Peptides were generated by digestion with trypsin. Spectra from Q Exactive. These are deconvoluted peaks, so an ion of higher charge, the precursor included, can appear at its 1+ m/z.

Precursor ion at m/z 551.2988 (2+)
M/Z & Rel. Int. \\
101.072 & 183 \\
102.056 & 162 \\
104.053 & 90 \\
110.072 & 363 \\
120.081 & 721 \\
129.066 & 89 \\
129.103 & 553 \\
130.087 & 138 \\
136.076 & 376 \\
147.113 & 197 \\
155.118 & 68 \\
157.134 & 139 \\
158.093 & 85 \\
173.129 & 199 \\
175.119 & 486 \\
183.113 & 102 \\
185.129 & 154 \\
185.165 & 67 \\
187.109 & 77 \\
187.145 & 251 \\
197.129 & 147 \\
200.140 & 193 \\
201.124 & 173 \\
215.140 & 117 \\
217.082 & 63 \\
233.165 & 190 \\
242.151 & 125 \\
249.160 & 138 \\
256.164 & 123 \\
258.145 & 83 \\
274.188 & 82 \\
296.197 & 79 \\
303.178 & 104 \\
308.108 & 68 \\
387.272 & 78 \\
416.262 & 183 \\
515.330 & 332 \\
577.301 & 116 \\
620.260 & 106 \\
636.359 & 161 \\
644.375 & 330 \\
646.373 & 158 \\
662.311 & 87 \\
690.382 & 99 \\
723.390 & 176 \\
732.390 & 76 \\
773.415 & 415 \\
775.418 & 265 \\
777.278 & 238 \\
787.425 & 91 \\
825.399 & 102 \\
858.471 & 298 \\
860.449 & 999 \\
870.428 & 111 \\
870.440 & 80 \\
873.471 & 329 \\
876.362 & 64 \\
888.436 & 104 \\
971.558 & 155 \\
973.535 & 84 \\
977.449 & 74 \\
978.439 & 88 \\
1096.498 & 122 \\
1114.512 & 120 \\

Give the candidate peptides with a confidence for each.
GALSEEVLQR - 0.99

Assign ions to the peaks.
* 175.119 = y1
* 303.178 = y2
* 416.262 = y3
* 515.330 = y4
* 644.375 = y5
* 773.415 = y6
* 860.449 = y7
* 973.535 = y8
* 129.066 = b2
* 242.151 = b3
* 158.093 = y1-NH3
* 101.072 = a2
* 102.056 = Imm-E

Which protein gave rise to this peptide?
Guanylate kinase, putative (Tb10.26.0200, Q389H1), residues 116 to 125.

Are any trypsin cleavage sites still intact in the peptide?
Count: 0.